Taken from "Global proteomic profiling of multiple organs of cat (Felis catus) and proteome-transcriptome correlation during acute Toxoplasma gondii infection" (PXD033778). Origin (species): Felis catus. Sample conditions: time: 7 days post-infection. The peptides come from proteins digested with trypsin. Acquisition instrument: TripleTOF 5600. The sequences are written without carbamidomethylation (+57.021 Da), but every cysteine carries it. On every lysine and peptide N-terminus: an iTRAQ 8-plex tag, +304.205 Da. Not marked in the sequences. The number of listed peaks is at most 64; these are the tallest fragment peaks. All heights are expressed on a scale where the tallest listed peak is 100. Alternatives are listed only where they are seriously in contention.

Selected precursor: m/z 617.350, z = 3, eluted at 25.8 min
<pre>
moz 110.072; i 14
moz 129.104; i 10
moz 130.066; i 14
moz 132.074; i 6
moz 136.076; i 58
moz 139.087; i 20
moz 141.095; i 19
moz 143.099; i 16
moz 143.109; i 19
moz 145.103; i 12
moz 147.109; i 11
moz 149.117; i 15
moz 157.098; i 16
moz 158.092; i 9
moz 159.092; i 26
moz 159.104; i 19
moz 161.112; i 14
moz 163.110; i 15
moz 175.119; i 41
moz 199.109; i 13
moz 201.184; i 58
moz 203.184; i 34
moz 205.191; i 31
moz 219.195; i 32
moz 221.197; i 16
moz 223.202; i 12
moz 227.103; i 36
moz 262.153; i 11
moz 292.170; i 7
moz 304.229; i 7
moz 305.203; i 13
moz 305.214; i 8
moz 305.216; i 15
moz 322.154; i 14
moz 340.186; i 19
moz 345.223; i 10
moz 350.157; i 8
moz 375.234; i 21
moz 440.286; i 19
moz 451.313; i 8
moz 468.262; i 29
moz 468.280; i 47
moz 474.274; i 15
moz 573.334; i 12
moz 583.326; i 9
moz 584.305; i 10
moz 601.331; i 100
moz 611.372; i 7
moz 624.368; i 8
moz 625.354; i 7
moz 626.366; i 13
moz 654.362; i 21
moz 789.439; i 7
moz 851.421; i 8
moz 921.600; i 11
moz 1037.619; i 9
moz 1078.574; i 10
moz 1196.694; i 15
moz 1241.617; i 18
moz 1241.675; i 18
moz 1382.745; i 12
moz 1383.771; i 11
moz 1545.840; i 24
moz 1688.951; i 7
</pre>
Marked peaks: y1 +R at 175.119, y2 +S at 262.153, y3 +I at 375.234, y5 +PE at 601.331, y7 +YK at 1196.694, b1 +Y at 468.280, b2 +W at 654.362, b4++ +YK at 625.354, y1-NH3 at 158.092, y5-H2O at 583.326, y5-NH3 at 584.305, a1 at 440.286, a2 at 626.366, a3 at 789.439, int(PEI) at 340.186, imm(Y) at 136.076, imm(W) at 159.092, intact tag at 305.214
Shortlist: {"YWYKPEISR": 0.99}
Modified residues: only the fixed ones
Chemical formula: C74[13C]14H132N20[15N]2O21
Monoisotopic mass: 1849.0348 Da
Bond coverage: 6 of 8
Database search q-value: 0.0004
From protein: Tensin 1 (TNS1, A0ABI7Y9K7)
Observed mass: 1849.028 Da